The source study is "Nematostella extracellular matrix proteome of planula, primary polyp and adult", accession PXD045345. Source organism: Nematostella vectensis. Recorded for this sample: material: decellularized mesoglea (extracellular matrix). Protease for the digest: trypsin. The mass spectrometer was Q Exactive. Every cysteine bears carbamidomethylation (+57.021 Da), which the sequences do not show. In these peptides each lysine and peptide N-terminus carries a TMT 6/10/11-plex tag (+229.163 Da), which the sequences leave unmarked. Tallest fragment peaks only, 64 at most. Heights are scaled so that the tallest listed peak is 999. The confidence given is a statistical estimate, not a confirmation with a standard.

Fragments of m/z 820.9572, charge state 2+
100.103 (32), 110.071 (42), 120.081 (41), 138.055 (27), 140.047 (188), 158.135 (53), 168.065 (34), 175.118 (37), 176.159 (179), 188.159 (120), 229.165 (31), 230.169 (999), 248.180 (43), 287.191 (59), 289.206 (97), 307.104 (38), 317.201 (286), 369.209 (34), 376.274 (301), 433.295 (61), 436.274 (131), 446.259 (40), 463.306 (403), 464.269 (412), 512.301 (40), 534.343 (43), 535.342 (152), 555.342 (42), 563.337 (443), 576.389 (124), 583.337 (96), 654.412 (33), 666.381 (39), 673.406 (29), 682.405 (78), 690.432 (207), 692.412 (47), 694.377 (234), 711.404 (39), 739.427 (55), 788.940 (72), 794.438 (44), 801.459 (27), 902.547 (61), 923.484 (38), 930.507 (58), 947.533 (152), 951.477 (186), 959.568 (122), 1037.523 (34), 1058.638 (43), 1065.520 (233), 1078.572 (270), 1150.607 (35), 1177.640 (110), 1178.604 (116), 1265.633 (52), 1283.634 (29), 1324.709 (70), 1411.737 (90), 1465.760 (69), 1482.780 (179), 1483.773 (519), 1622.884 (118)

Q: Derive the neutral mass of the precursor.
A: The expression (m/z − 1.00728) × 2 evaluates to 1639.900 Da.

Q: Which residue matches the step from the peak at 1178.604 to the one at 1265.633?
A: They sit 87.029 apart, and that matches serine (S) (residue mass 87.032).

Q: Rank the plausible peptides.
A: SFVMQENISK (confidence 99%)

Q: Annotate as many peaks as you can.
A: y1+ at 376.274, y2+ at 463.306, y3+ at 576.389, y4+ at 690.432, y6+ at 947.533, y7+ at 1078.572, y8+ at 1177.640, y9+ at 1324.709, b1+ at 317.201, b2+ at 464.269, b3+ at 563.337, b4+ at 694.377, b6+ at 951.477, b7+ at 1065.520, b8+ at 1178.604, b9+ at 1265.633, y4-NH3+ at 673.406, y5-H2O+ at 801.459, y6-NH3+ at 930.507, b2-H2O+ at 446.259, a1+ at 289.206, a2+ at 436.274, a3+ at 535.342, a4+ at 666.381, a6+ at 923.484, a7+ at 1037.523, a8+ at 1150.607, immonium F at 120.081, tag ion at 230.169

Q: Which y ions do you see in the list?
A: y1, y2, y3, y4, y6, y7, y8 and y9.

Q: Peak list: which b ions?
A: b1, b2, b3, b4, b6, b7, b8 and b9.

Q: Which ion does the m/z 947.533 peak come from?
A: m/z 947.533 represents y6+, namely the last 6 residues (QENISK), charge 1+.